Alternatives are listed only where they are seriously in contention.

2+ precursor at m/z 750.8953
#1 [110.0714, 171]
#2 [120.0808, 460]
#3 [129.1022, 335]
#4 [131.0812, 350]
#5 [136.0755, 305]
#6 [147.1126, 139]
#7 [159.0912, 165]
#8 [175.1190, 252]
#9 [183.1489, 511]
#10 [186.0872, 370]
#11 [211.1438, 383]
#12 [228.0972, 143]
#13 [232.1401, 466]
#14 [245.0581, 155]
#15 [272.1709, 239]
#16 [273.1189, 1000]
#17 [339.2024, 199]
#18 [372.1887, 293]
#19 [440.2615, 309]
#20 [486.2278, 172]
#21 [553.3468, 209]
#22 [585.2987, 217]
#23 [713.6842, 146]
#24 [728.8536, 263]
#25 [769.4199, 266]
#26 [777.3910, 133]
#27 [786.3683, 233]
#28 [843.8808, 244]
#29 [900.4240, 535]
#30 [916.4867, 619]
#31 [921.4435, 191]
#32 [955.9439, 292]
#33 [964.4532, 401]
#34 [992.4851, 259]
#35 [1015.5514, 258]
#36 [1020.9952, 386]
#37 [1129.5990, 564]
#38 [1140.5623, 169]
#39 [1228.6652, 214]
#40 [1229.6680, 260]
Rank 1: [Carbamidomethyl]-TNVNVFSELPAPR
Reliability: 0.65
Ions assigned: 120.08: immonium F | 131.08: a1+ | 175.12: y1+ | 183.15: internal LP-CO | 211.14: internal LP | 272.17: y2+ | 273.12: b2+ | 372.19: b3+ | 440.26: y4+ | 486.23: b4+ | 553.35: y5+ | 585.30: b5+ | 769.42: y7+ | 916.49: y8+ | 1015.55: y9+ | 1129.60: y10+ | 1140.56: b10-H2O+ | 1228.67: y11+ | 1229.67: y11+ isotope

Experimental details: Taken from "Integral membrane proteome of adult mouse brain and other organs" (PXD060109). The sample comes from Mus musculus. Proteolysis was carried out with trypsin.